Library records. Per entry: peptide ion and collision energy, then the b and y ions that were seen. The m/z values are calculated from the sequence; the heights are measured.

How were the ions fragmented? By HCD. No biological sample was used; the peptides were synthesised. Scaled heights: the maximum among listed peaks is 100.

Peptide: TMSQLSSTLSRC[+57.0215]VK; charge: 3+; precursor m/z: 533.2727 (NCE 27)
147.113/3 [y1]
233.095/9 [b2]
246.181/1 [y2]
320.127/1 [b3]
406.212/1 [y3]
432.242/1 [y7^2]
475.758/1 [y8^2]
519.274/10 [y9^2]
562.313/1 [y4]
575.816/13 [y10^2]
639.845/8 [y11^2]
649.345/2 [y5]
683.361/100 [y12^2]
748.882/7 [y13^2]
762.429/1 [y6]
863.477/1 [y7]
950.509/1 [y8]
1037.541/2 [y9]
1150.625/2 [y10]

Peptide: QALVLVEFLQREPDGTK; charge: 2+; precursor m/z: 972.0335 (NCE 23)
147.113/20 [y1]
305.182/100 [y3]
313.187/26 [b3]
412.255/26 [b4]
517.262/80 [y5]
525.340/18 [b5]
753.451/15 [b7]
766.409/14 [y13^2]
802.405/32 [y7]
815.944/13 [y14^2]
872.486/42 [y15^2]
898.981/39 [b16^2]
930.464/54 [y8]
1043.548/17 [y9]
1190.616/40 [y10]
1297.763/34 [b11]
1319.659/56 [y11]
1418.727/35 [y12]
1426.805/72 [b12]
1531.812/28 [y13]
1638.885/68 [b14]

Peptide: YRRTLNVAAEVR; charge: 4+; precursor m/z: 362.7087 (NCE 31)
175.119/24 [y1]
193.112/1 [b4^3]
237.637/1 [y4^2]
238.640/1 [b3^2]
274.187/31 [y2]
289.164/2 [b4^2]
345.706/4 [b5^2]
402.727/100 [b6^2]
403.230/55 [y3]
452.262/27 [b7^2]
474.267/47 [y4]
487.780/15 [b8^2]
523.299/4 [b9^2]
545.304/6 [y5]
804.448/2 [b6]

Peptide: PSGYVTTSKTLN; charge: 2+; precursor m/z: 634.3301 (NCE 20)
133.061/34 [y1]
185.092/35 [b2]
242.114/13 [b3]
246.145/20 [y2]
347.193/15 [y3]
405.177/79 [b4]
504.245/88 [b5]
511.761/19 [b10^2]
542.288/13 [y10^2]
562.320/31 [y5]
568.303/70 [b11^2]
605.293/38 [b6]
663.367/40 [y6]
706.341/17 [b7]
764.415/100 [y7]
863.483/74 [y8]
921.468/23 [b9]
1022.515/17 [b10]
1083.568/35 [y10]
1135.599/21 [b11]
1170.600/12 [y11]

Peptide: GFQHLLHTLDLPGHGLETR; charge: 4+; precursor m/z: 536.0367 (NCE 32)
175.119/9 [y1]
205.097/18 [b2]
238.129/1 [y6^3]
276.167/50 [y2]
333.156/5 [b3]
356.690/54 [y6^2]
385.201/7 [y7^2]
405.209/14 [y3]
417.224/29 [b7^2]
433.728/100 [y8^2]
436.902/1 [y12^3]
467.748/20 [b8^2]
470.215/8 [b4]
477.258/3 [b13^3]
482.588/14 [y13^3]
490.270/45 [y9^2]
518.293/18 [y4]
520.283/4 [y14^3]
522.944/6 [b14^3]
524.290/4 [b9^2]
541.951/6 [b15^3]
547.783/21 [y10^2]
557.977/7 [y15^3]
575.315/97 [y5]
579.646/1 [b16^3]
581.804/37 [b10^2]
583.299/14 [b5]
603.664/23 [y16^3]
604.325/30 [y11^2]
622.660/2 [b17^3]
638.346/11 [b11^2]
646.350/7 [y17^3]
654.849/16 [y12^2]
656.343/1 [b18^3]
686.872/2 [b12^2]
695.373/1 [y18^3]
696.383/13 [b6]
712.374/7 [y6]
715.383/10 [b13^2]
723.378/7 [y13^2]
769.395/16 [y7]
779.920/4 [y14^2]
812.423/1 [b15^2]
833.442/4 [b7]
836.462/2 [y15^2]
866.448/37 [y8]
934.489/1 [b8]
979.532/3 [y9]
1094.559/4 [y10]
1162.600/2 [b10]
1207.643/2 [y11]
1275.684/1 [b11]
1308.691/1 [y12]

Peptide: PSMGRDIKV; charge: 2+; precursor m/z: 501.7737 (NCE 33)
118.086/25 [y1]
185.092/39 [b2]
246.181/20 [y2]
379.187/10 [b7^2]
443.234/30 [b8^2]
644.282/73 [b6]
687.415/29 [y6]
757.366/20 [b7]
818.455/57 [y7]
885.461/15 [b8]
905.487/100 [y8]

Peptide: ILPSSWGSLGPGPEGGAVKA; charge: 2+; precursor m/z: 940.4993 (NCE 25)
218.150/4 [y2]
227.175/3 [b2]
317.218/1 [y3]
411.260/1 [b4]
445.277/1 [y5]
502.298/3 [y6]
684.372/1 [b6]
728.394/2 [y8]
735.373/2 [y16^2]
778.889/1 [y17^2]
785.415/1 [y9]
827.415/100 [y18^2]
882.468/8 [y10]
883.957/5 [y19^2]
939.489/14 [y11]
1052.573/4 [y12]
1139.605/3 [y13]
1196.627/10 [y14]
1382.706/3 [y15]
1469.738/2 [y16]
1556.770/1 [y17]
1653.823/6 [y18]
1662.849/1 [b18]

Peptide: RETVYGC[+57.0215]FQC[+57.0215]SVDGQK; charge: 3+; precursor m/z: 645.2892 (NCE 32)
147.113/52 [y1]
332.193/61 [y3]
353.680/10 [b6^2]
387.199/12 [b3]
397.179/8 [y7^2]
447.220/43 [y4]
486.267/72 [b4]
546.288/22 [y5]
614.758/9 [y10^2]
633.320/71 [y6]
649.330/76 [b5]
706.352/62 [b6]
793.351/98 [y7]
866.383/100 [b7]
921.409/27 [y8]
1013.451/30 [b8]
1068.478/19 [y9]
1141.510/11 [b9]
1228.509/6 [y10]

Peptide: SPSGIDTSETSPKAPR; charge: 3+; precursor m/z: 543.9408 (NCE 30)
175.119/12 [y1]
185.092/50 [b2]
272.124/6 [b3]
272.172/12 [y2]
284.682/9 [y5^2]
328.198/8 [y6^2]
329.146/12 [b4]
378.722/8 [y7^2]
442.230/6 [b5]
443.243/7 [y8^2]
486.759/17 [y9^2]
537.283/28 [y10^2]
568.357/17 [y5]
594.796/65 [y11^2]
651.338/21 [y12^2]
655.389/11 [y6]
679.849/47 [y13^2]
723.365/100 [y14^2]
756.436/14 [y7]
1188.585/7 [y11]

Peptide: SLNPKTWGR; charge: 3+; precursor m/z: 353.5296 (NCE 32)
175.119/18 [y1]
201.123/11 [b2]
232.140/10 [y2]
260.137/5 [y4^2]
324.185/11 [y5^2]
372.711/44 [y6^2]
418.220/26 [y3]
429.733/6 [y7^2]
519.267/100 [y4]
647.362/35 [y5]
744.415/22 [y6]

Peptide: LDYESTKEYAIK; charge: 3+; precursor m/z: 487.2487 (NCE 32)
147.113/66 [y1]
229.118/21 [b2]
260.197/16 [y2]
312.174/4 [y5^2]
331.234/4 [y3]
376.221/2 [y6^2]
470.261/29 [y8^2]
494.297/10 [y4]
534.782/24 [y9^2]
616.314/76 [y10^2]
623.340/15 [y5]
673.827/100 [y11^2]
751.435/9 [y6]
852.483/9 [y7]
939.515/27 [y8]
1068.557/12 [y9]
1200.542/3 [b10]

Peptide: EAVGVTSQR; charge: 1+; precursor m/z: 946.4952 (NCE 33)
175.119/100 [y1]
201.087/12 [b2]
300.155/8 [b3]
303.178/23 [y2]
357.177/40 [b4]
390.210/11 [y3]
456.245/25 [b5]
491.257/15 [y4]
557.293/11 [b6]
647.347/13 [y6]
817.453/93 [y8]

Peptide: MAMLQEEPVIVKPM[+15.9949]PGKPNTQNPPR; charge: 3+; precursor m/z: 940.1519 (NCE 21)
203.085/12 [b2]
334.125/30 [b3]
369.224/3 [y3]
447.209/20 [b4]
575.268/14 [b5]
603.323/4 [y11^2]
704.311/13 [b6]
725.367/11 [y13^2]
789.414/14 [y14^2]
833.353/28 [b7]
838.949/10 [y15^2]
895.491/8 [y16^2]
923.469/19 [y8]
945.025/3 [y17^2]
948.493/4 [b17^2]
993.551/100 [y18^2]
1029.474/3 [b9]
1058.073/38 [y19^2]
1122.594/48 [y20^2]
1142.558/2 [b10]
1186.623/33 [y21^2]
1225.616/3 [b22^2]
1241.627/5 [b11]
1243.165/11 [y22^2]
1449.727/4 [y13]

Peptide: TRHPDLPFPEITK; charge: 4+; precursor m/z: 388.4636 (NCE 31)
147.113/30 [y1]
248.160/28 [y2]
258.156/6 [b2]
294.174/29 [y5^2]
304.151/100 [b5^2]
360.693/89 [b6^2]
361.245/20 [y3]
395.215/25 [b3]
409.219/73 [b7^2]
482.754/5 [b8^2]
490.287/18 [y4]
587.340/39 [y5]
607.295/35 [b5]
720.379/48 [b6]